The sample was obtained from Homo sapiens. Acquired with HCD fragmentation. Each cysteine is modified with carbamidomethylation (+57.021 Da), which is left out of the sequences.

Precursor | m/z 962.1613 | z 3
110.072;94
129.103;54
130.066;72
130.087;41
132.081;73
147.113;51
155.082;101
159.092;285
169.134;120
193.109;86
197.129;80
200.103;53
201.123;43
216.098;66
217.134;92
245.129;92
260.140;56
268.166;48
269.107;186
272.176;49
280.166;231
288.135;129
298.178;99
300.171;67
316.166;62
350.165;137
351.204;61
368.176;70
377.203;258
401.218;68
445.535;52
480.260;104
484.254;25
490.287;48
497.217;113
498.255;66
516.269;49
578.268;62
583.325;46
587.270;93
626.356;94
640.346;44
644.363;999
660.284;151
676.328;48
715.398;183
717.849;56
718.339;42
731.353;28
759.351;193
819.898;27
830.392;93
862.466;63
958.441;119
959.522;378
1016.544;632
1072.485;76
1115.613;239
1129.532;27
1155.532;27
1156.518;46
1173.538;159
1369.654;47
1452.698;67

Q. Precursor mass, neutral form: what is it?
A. Neutral mass: 2883.462 Da; formula: (m/z − 1.00728) × 3.

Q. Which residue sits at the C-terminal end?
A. Lysine, i.e. K.

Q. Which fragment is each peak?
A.
  110.072 imm(H)
  129.103 y1-H2O
  130.066 y2-NH3++
  130.087 y1-NH3
  147.113 y1
  155.082 int(GP)
  159.092 imm(W)
  169.134 int(PV-CO)
  197.129 int(PV)
  200.103 int(AQ)
  201.123 int(VT)
  216.098 int(NT)
  217.134 int(PF-CO)
  245.129 int(PF)
  260.140 int(TW-CO)
  268.166 int(PGI)
  269.107 b2
  272.176 int(WL-CO)
  280.166 int(TPV-H2O)
  288.135 int(TW)
  298.178 int(TPV)
  300.171 int(WL)
  316.166 int(PFA)
  350.165 b3-H2O
  368.176 b3
  377.203 y3
  401.218 int(TWL)
  480.260 y9++
  484.254 int(PVTW)
  490.287 y4
  497.217 b4
  498.255 int(PGITE)
  578.268 b10-H2O++
  583.325 int(PFAPGI)
  587.270 b10++
  626.356 y6-H2O
  644.363 y6
  660.284 b5
  676.328 b12-H2O++
  715.398 y7
  731.353 a6
  759.351 b6
  819.898 b14-H2O++
  830.392 b7
  862.466 y8
  958.441 b8
  959.522 y9
  1016.544 y10
  1072.485 b9
  1115.613 y11
  1155.532 b10-H2O
  1156.518 b10-NH3
  1173.538 b10
  1369.654 b12
  1452.698 b13-H2O

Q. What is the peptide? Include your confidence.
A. HMVEYVAQNTPVTWLVGPFAPGITEK (almost certain)

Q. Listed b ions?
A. b2, b3, b4, b5, b6, b7, b8, b9, b10 and b12.

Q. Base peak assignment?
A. m/z 644.363 = y6; the last 6 residues (PGITEK), charge 1+.

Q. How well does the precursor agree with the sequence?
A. The m/z should be 962.1616 in theory, so the error is -0.3 ppm.

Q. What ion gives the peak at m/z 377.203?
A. m/z 377.203 = y3; the last 3 residues (TEK), charge 1+.